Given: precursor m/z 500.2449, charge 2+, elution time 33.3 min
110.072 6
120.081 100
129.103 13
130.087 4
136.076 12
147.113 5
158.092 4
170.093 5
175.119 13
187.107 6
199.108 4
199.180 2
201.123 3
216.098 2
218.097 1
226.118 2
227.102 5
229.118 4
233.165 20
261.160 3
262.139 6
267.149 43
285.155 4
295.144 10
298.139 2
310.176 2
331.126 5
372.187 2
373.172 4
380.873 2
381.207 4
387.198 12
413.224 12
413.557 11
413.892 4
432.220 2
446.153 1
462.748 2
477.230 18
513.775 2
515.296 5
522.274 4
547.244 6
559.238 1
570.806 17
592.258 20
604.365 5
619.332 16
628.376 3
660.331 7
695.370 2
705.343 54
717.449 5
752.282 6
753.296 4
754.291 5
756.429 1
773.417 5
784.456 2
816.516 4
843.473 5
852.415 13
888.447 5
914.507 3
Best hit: FFLDSQDK
Estimated confidence: firm
Chemical formula: C46H66N10O15
Calculated monoisotopic mass: 998.4709 Da
Mass error: +4.3 ppm
Share of listed intensity explained: 59%
Bond coverage: 6 of 7
Assignments:
* 147.113 = y1
* 262.139 = y2
* 477.230 = y4
* 592.258 = y5
* 705.343 = y6
* 852.415 = y7
* 295.144 = b2
* 129.103 = y1-18
* 130.087 = y1-17
* 372.187 = y3-18
* 373.172 = y3-17
* 267.149 = a2
* 201.123 = internal LD-28
* 216.098 = internal SQ
* 229.118 = internal LD
* 233.165 = internal FL-28
* 261.160 = internal FL
* 331.126 = internal DSQ
* 446.153 = internal DSQD
* 120.081 = imm(F)

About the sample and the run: The sample derives from Homo sapiens. Tandem mass spectra were obtained by HCD.